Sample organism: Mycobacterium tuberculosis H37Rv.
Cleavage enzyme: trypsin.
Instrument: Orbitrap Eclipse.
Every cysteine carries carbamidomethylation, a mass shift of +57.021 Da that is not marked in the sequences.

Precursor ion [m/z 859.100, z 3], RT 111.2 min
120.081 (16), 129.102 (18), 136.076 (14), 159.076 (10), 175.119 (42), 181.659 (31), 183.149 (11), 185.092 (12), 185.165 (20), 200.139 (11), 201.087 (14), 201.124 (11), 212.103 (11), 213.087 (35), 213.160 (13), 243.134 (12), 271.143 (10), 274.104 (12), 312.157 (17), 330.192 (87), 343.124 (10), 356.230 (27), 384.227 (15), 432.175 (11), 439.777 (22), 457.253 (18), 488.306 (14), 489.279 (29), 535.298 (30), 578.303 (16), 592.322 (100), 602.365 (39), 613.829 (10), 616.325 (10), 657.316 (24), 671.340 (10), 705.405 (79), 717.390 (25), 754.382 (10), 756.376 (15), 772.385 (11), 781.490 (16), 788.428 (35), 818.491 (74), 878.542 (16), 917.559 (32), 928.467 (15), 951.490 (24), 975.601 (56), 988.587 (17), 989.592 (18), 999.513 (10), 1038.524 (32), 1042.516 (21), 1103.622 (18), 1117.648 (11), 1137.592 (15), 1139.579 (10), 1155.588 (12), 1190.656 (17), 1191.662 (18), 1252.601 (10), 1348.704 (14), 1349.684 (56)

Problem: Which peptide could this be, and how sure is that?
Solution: AEVEDLVLEEVPDVSYADIGGLSR, probability 0.99

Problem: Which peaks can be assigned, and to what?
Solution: y13+ 1349.684; y1+ 175.119; y6+ 602.365; y8+ 788.428; y10+ 1038.524; y5+ 489.279; y7+ 717.390; b6+ 657.316; y9+ 951.490; int(VPD) 312.157; y11+ 1137.592; b7+ 756.376; Imm-Y 136.076; b2+ 201.087
Likely also present: GVGGITETNVNLASASDAVIIGFNVR, 3+, precursor 858.79. Ions: b4+ 271.143; b5+ 384.227; y4+ 535.298; y5+ 592.322; y6+ 705.405; y7+ 818.491; y8+ 917.559; b11+ 1042.516; y10+ 1103.622; y11+ 1190.656